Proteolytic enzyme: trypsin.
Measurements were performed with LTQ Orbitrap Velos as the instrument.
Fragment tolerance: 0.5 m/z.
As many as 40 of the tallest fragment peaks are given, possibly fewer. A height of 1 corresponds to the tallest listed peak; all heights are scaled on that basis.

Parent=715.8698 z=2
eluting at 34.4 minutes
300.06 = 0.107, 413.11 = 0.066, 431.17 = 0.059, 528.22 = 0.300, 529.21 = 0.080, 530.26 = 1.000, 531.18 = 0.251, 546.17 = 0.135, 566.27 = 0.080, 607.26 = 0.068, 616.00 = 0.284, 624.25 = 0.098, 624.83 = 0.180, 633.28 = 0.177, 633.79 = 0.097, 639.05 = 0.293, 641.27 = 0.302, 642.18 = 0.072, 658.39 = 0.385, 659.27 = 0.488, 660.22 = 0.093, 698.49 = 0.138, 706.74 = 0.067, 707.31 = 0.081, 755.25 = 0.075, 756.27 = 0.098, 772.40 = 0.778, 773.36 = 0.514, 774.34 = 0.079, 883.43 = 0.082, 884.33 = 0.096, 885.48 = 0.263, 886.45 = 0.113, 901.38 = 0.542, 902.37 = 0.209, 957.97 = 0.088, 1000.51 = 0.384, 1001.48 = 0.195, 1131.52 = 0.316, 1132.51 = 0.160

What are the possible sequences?
#1 EAVMDINKPGPLF | very strong, 99%

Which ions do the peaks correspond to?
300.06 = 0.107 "b3", 413.11 = 0.066 "b4-H2O", 431.17 = 0.059 "b4", 528.22 = 0.300 "b5-H2O", 529.21 = 0.080 "?", 530.26 = 1.000 "y5", 531.18 = 0.251 "y5 iso1", 546.17 = 0.135 "b5", 566.27 = 0.080 "y10^2", 607.26 = 0.068 "?", 616.00 = 0.284 "y11^2", 624.25 = 0.098 "?", 624.83 = 0.180 "?", 633.28 = 0.177 "b12^2", 633.79 = 0.097 "?", 639.05 = 0.293 "?", 641.27 = 0.302 "b6-H2O", 642.18 = 0.072 "b6-H2O iso1", 658.39 = 0.385 "y6", 659.27 = 0.488 "b6", 660.22 = 0.093 "b6 iso1", 698.49 = 0.138 "?", 706.74 = 0.067 "parent-H2O^2", 707.31 = 0.081 "?", 755.25 = 0.075 "b7-H2O", 756.27 = 0.098 "b7-NH3", 772.40 = 0.778 "y7", 773.36 = 0.514 "?", 774.34 = 0.079 "?", 883.43 = 0.082 "b8-H2O", 884.33 = 0.096 "b8-NH3", 885.48 = 0.263 "y8", 886.45 = 0.113 "y8 iso1", 901.38 = 0.542 "b8", 902.37 = 0.209 "b8 iso1", 957.97 = 0.088 "?", 1000.51 = 0.384 "y9", 1001.48 = 0.195 "y9 iso1", 1131.52 = 0.316 "y10", 1132.51 = 0.160 "y10 iso1"

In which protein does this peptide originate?
Vitamin K-dependent protein S (PROS1, P07225), residues 402 to 414.